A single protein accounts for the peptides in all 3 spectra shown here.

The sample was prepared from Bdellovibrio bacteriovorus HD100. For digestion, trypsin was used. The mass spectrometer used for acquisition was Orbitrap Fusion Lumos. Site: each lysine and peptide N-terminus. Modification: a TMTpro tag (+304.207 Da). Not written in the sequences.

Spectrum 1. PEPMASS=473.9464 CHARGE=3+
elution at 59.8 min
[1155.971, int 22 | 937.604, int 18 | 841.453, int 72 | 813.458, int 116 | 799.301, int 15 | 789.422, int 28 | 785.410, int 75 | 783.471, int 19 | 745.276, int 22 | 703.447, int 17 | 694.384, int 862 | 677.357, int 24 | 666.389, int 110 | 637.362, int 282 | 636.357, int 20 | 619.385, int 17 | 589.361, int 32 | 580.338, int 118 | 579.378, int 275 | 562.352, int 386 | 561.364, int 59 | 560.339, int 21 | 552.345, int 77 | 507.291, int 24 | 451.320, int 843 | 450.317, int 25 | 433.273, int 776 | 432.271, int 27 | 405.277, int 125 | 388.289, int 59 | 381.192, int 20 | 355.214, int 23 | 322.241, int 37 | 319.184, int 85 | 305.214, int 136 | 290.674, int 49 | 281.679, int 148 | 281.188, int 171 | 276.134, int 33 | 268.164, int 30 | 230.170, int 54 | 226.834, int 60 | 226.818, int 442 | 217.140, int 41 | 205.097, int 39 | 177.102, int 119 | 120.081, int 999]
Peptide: QFGGFQK
Estimated probability: 99%
What each peak is: [(120.08, "imm. F"), (177.10, "internal-FG-CO"), (205.10, "internal-FG"), (276.13, "internal-FQ"), (281.68, "y2-NH3++"), (305.21, "intact tag"), (355.21, "y3-NH3++"), (405.28, "a1"), (433.27, "b1"), (451.32, "y1"), (552.35, "a2"), (561.36, "y2-H2O"), (562.35, "y2-NH3"), (579.38, "y2"), (580.34, "b2"), (637.36, "b3"), (666.39, "a4"), (677.36, "b4-NH3"), (694.38, "b4"), (783.47, "y4"), (813.46, "a5"), (841.45, "b5")]

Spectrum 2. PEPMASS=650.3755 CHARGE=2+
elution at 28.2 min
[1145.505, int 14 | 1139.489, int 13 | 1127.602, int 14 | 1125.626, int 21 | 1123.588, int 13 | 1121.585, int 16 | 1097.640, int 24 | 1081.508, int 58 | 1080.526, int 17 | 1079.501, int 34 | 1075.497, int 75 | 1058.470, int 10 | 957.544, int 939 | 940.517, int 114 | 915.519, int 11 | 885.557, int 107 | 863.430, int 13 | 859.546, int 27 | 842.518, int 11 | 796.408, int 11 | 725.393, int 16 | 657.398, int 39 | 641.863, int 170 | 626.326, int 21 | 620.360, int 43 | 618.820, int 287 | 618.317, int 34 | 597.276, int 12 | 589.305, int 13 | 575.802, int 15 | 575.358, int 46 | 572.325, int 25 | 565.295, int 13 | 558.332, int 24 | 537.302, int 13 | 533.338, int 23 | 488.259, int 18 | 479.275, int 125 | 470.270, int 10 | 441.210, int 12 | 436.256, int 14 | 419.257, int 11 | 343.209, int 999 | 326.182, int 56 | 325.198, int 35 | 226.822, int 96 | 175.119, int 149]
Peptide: NRVPADPAR
Estimated probability: 99%
What each peak is: [(175.12, "y1"), (325.20, "y3-H2O"), (326.18, "y3-NH3"), (343.21, "y3"), (419.26, "b1"), (441.21, "y4-NH3"), (470.27, "b6-H2O++"), (479.28, "b6++"), (558.33, "b2-NH3"), (575.36, "b2"), (626.33, "y6"), (641.86, "precursor-NH3++"), (657.40, "b3-NH3"), (725.39, "y7"), (842.52, "b5"), (940.52, "b6-NH3"), (957.54, "b6"), (1097.64, "a8"), (1125.63, "b8")]

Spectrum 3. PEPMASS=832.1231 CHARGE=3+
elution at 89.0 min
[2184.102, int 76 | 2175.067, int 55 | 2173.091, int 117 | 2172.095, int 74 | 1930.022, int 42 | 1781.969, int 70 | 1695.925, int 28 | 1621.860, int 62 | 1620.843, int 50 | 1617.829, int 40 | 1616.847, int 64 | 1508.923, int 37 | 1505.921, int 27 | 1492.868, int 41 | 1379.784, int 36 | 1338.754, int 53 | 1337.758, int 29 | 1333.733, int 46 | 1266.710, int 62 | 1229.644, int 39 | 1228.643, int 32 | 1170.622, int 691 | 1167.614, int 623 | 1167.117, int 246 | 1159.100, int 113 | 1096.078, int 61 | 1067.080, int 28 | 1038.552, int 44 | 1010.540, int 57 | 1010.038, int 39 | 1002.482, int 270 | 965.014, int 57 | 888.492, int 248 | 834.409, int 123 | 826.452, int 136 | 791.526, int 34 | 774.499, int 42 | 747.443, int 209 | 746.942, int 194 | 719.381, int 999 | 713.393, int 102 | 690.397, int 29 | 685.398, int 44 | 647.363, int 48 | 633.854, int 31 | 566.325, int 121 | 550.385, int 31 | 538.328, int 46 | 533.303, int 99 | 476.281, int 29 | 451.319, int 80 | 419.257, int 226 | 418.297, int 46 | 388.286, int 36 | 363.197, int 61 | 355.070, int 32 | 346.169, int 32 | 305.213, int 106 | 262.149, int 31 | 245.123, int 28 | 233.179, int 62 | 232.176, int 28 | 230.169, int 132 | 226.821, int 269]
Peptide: NFFSSDLLKDWGLTSR
Estimated probability: 99%
What each peak is: [(245.12, "y2-NH3"), (262.15, "y2"), (305.21, "intact tag"), (346.17, "y3-NH3"), (363.20, "y3"), (419.26, "b1"), (476.28, "y4"), (533.30, "y5"), (538.33, "a2"), (566.33, "b2"), (633.85, "y8++"), (685.40, "a3"), (690.40, "y9++"), (713.39, "b3"), (719.38, "y6"), (746.94, "y10++"), (747.44, "y10++ 13C"), (774.50, "internal-DLLK"), (826.45, "precursor-NH3+++"), (834.41, "y7"), (888.49, "b10++"), (965.01, "y14++"), (1002.48, "b6"), (1010.04, "b12++"), (1010.54, "b12++ 13C"), (1038.55, "y15++"), (1228.64, "b8"), (1229.64, "b8 13C"), (1266.71, "y8"), (1379.78, "y9"), (1492.87, "y10"), (1781.97, "y13")]

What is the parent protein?
Uncharacterized protein (Bd2726, Q6MJP4).

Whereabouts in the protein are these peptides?
QFGGFQK (334-340), NFFSSDLLKDWGLTSR (429-444), NRVPADPAR (529-537).

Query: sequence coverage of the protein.
Of 924 residues, they cover 32 (3%).